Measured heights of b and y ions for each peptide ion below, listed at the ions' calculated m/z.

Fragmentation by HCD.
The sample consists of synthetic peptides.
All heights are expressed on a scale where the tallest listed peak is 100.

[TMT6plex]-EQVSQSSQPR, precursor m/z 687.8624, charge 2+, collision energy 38
mz: 175.119 ab: 24 annotation: y1; mz: 272.172 ab: 56 annotation: y2; mz: 359.213 ab: 90 annotation: b1; mz: 400.230 ab: 11 annotation: y3; mz: 444.730 ab: 16 annotation: y8++; mz: 487.271 ab: 100 annotation: b2; mz: 574.294 ab: 23 annotation: y5; mz: 586.340 ab: 79 annotation: b3; mz: 673.372 ab: 67 annotation: b4; mz: 702.353 ab: 12 annotation: y6
mz: 789.385 ab: 67 annotation: y7; mz: 801.430 ab: 49 annotation: b5; mz: 888.453 ab: 74 annotation: y8; mz: 975.494 ab: 29 annotation: b7; mz: 1016.512 ab: 68 annotation: y9; mz: 1103.553 ab: 41 annotation: b8

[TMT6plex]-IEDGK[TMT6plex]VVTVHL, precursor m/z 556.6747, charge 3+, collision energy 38
mz: 269.161 ab: 51 annotation: y2; mz: 343.254 ab: 4 annotation: b1; mz: 368.229 ab: 3 annotation: y3; mz: 469.277 ab: 2 annotation: y4; mz: 472.297 ab: 3 annotation: b2; mz: 501.305 ab: 26 annotation: b5++; mz: 541.350 ab: 3 annotation: y8++; mz: 550.839 ab: 36 annotation: b6++; mz: 587.324 ab: 11 annotation: b3; mz: 600.374 ab: 38 annotation: b7++
mz: 650.897 ab: 100 annotation: b8++; mz: 700.432 ab: 52 annotation: b9++; mz: 768.961 ab: 1 annotation: b10++

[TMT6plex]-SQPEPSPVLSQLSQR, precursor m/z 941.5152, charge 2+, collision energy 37
mz: 175.119 ab: 22 annotation: y1; mz: 303.178 ab: 4 annotation: y2; mz: 317.202 ab: 67 annotation: b1; mz: 390.210 ab: 8 annotation: y3; mz: 445.261 ab: 100 annotation: b2; mz: 503.294 ab: 6 annotation: y4; mz: 514.298 ab: 3 annotation: y9++; mz: 542.314 ab: 6 annotation: b3; mz: 606.341 ab: 2 annotation: y11++; mz: 631.352 ab: 5 annotation: y5
mz: 671.356 ab: 54 annotation: b4; mz: 718.384 ab: 14 annotation: y6; mz: 719.388 ab: 5 annotation: y13++; mz: 768.409 ab: 3 annotation: b5; mz: 831.468 ab: 11 annotation: y7; mz: 855.441 ab: 18 annotation: b6; mz: 930.537 ab: 3 annotation: y8; mz: 1027.589 ab: 20 annotation: y9; mz: 1051.562 ab: 13 annotation: b8; mz: 1114.621 ab: 6 annotation: y10
mz: 1164.646 ab: 7 annotation: b9; mz: 1211.674 ab: 67 annotation: y11; mz: 1251.678 ab: 3 annotation: b10; mz: 1340.717 ab: 6 annotation: y12; mz: 1379.737 ab: 3 annotation: b11; mz: 1437.770 ab: 59 annotation: y13; mz: 1492.821 ab: 2 annotation: b12; mz: 1565.828 ab: 3 annotation: y14

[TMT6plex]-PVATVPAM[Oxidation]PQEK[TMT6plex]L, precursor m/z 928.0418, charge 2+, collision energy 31
mz: 327.223 ab: 1 annotation: b1; mz: 426.291 ab: 32 annotation: b2; mz: 489.360 ab: 20 annotation: y2; mz: 497.328 ab: 35 annotation: b3; mz: 579.823 ab: 3 annotation: y8++; mz: 598.376 ab: 58 annotation: b4; mz: 618.402 ab: 7 annotation: y3; mz: 697.445 ab: 100 annotation: b5; mz: 746.461 ab: 1 annotation: y4; mz: 794.497 ab: 1 annotation: b6
mz: 843.514 ab: 35 annotation: y5; mz: 862.495 ab: 10 annotation: b12++; mz: 865.534 ab: 8 annotation: b7; mz: 990.549 ab: 2 annotation: y6; mz: 1012.570 ab: 6 annotation: b8; mz: 1061.586 ab: 1 annotation: y7; mz: 1158.639 ab: 33 annotation: y8; mz: 1257.707 ab: 3 annotation: y9; mz: 1358.755 ab: 3 annotation: y10; mz: 1429.792 ab: 3 annotation: y11

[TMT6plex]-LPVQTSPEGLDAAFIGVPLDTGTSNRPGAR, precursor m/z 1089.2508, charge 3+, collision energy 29
mz: 343.254 ab: 75 annotation: b1; mz: 400.230 ab: 17 annotation: y4; mz: 508.765 ab: 100 annotation: y10++; mz: 539.375 ab: 8 annotation: b3; mz: 667.434 ab: 8 annotation: b4; mz: 671.347 ab: 17 annotation: y13++; mz: 768.482 ab: 8 annotation: b5; mz: 855.514 ab: 17 annotation: b6; mz: 950.505 ab: 50 annotation: y19++; mz: 1016.523 ab: 17 annotation: y10
mz: 1093.072 ab: 17 annotation: y22++; mz: 1206.119 ab: 25 annotation: y24++; mz: 1249.635 ab: 8 annotation: y25++; mz: 1300.159 ab: 17 annotation: y26++; mz: 1341.687 ab: 17 annotation: y13; mz: 1364.188 ab: 8 annotation: y27++; mz: 1366.742 ab: 17 annotation: b11; mz: 1462.249 ab: 92 annotation: y29++

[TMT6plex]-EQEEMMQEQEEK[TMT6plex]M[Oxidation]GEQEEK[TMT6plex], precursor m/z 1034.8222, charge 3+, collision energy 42
mz: 359.213 ab: 82 annotation: b1; mz: 376.276 ab: 64 annotation: y1; mz: 487.271 ab: 48 annotation: b2; mz: 505.318 ab: 42 annotation: y2; mz: 616.314 ab: 60 annotation: b3; mz: 634.361 ab: 23 annotation: y3; mz: 745.357 ab: 100 annotation: b4; mz: 762.419 ab: 22 annotation: y4; mz: 876.397 ab: 74 annotation: b5; mz: 891.462 ab: 7 annotation: y5
mz: 948.484 ab: 28 annotation: y6; mz: 1004.474 ab: 6 annotation: b12++; mz: 1007.438 ab: 28 annotation: b6; mz: 1135.496 ab: 22 annotation: b7; mz: 1264.539 ab: 15 annotation: b8; mz: 1392.597 ab: 7 annotation: b9; mz: 1521.640 ab: 5 annotation: b10

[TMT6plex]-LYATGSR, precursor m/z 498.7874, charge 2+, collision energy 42
mz: 175.119 ab: 100 annotation: y1; mz: 262.151 ab: 7 annotation: y2; mz: 319.172 ab: 12 annotation: y3; mz: 343.254 ab: 58 annotation: b1; mz: 420.220 ab: 11 annotation: y4; mz: 491.257 ab: 17 annotation: y5; mz: 506.318 ab: 59 annotation: b2; mz: 577.355 ab: 46 annotation: b3; mz: 654.321 ab: 44 annotation: y6; mz: 678.402 ab: 20 annotation: b4
mz: 735.424 ab: 21 annotation: b5

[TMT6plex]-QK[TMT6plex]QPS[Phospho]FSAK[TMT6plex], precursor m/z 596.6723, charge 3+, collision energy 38
mz: 120.081 ab: 3 annotation: Imm-F; mz: 358.247 ab: 28 annotation: b2++; mz: 376.276 ab: 30 annotation: y1; mz: 422.276 ab: 100 annotation: b3++; mz: 447.313 ab: 18 annotation: y2; mz: 470.803 ab: 6 annotation: b4++; mz: 473.236 ab: 3 annotation: y6++; mz: 534.345 ab: 21 annotation: y3; mz: 681.413 ab: 23 annotation: y4; mz: 715.487 ab: 6 annotation: b2
mz: 843.545 ab: 15 annotation: b3

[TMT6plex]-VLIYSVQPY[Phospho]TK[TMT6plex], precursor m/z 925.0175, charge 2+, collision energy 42
mz: 329.239 ab: 92 annotation: b1; mz: 376.276 ab: 27 annotation: y1; mz: 442.323 ab: 100 annotation: b2; mz: 477.323 ab: 18 annotation: y2; mz: 555.407 ab: 46 annotation: b3; mz: 718.470 ab: 19 annotation: b4; mz: 720.353 ab: 3 annotation: y3; mz: 805.502 ab: 18 annotation: b5; mz: 817.406 ab: 36 annotation: y4; mz: 904.570 ab: 3 annotation: b6
mz: 1032.629 ab: 4 annotation: b7; mz: 1131.565 ab: 1 annotation: y7

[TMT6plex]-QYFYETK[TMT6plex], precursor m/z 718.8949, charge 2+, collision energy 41
mz: 358.229 ab: 100 annotation: b1; mz: 376.276 ab: 41 annotation: y1; mz: 477.323 ab: 50 annotation: y2; mz: 521.292 ab: 64 annotation: b2; mz: 606.366 ab: 27 annotation: y3; mz: 668.361 ab: 48 annotation: b3; mz: 769.429 ab: 37 annotation: y4; mz: 831.424 ab: 24 annotation: b4; mz: 916.498 ab: 26 annotation: y5; mz: 960.466 ab: 22 annotation: b5
mz: 1061.514 ab: 7 annotation: b6; mz: 1079.561 ab: 30 annotation: y6